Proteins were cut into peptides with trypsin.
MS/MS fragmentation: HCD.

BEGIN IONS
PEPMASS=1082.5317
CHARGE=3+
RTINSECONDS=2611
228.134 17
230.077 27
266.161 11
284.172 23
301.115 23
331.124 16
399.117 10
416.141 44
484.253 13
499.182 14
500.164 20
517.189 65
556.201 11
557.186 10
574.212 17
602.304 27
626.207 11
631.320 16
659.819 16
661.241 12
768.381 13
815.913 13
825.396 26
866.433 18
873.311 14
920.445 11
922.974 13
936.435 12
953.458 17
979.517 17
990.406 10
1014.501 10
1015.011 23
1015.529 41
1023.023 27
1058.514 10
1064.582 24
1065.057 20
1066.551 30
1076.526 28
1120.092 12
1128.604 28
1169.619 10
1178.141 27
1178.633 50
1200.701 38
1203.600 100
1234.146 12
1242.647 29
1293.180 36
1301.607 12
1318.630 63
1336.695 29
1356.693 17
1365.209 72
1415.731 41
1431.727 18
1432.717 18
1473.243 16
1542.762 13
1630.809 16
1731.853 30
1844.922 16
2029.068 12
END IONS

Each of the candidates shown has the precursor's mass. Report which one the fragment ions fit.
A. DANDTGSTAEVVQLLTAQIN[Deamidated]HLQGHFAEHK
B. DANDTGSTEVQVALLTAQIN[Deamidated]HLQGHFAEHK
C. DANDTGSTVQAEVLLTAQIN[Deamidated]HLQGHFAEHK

B; DANDTGSTEVQVALLTAQIN[Deamidated]HLQGHFAEHK. Matched fragment ions of the b and y series: 30 for A, 35 for B and 30 for C.

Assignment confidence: 0.99
Labelled peaks:
- internal-VQ, 228.134
- internal-ND, 230.077
- y(2)-H2O, 266.161
- y(2), 284.172
- b(3), 301.115
- internal-NDT, 331.124
- b(4)-NH3, 399.117
- b(4), 416.141
- y(4), 484.253
- b(5)-H2O, 499.182
- b(5)-NH3, 500.164
- b(5), 517.189
- b(6)-H2O, 556.201
- b(6)-NH3, 557.186
- b(6), 574.212
- y(10)++, 602.304
- y(5), 631.320
- y(11)++, 659.819
- b(7), 661.241
- y(6), 768.381
- y(14)++, 815.913
- y(7), 825.396
- y(15)++, 866.433
- y(16)++, 922.974
- y(8)-NH3, 936.435
- y(8), 953.458
- y(17)++, 979.517
- b(10), 990.406
- y(19)++, 1064.582
- y(9), 1066.551
- p-H2O+++, 1076.526
- y(20)-NH3++, 1120.092
- y(20)++, 1128.604
- y(21)-NH3++, 1169.619
- y(21)++, 1178.141
- y(21)++ isotope, 1178.633
- y(10), 1203.600
- y(22)-NH3++, 1234.146
- y(22)++, 1242.647
- y(23)++, 1293.180
- y(11)-NH3, 1301.607
- y(11), 1318.630
- y(24)++, 1336.695
- y(25)-NH3++, 1356.693
- y(25)++, 1365.209
- y(26)++, 1415.731
- y(12), 1431.727
- y(27)++, 1473.243
- y(13)-NH3, 1542.762
- y(14), 1630.809
- y(15), 1731.853
- y(16), 1844.922
- y(18), 2029.068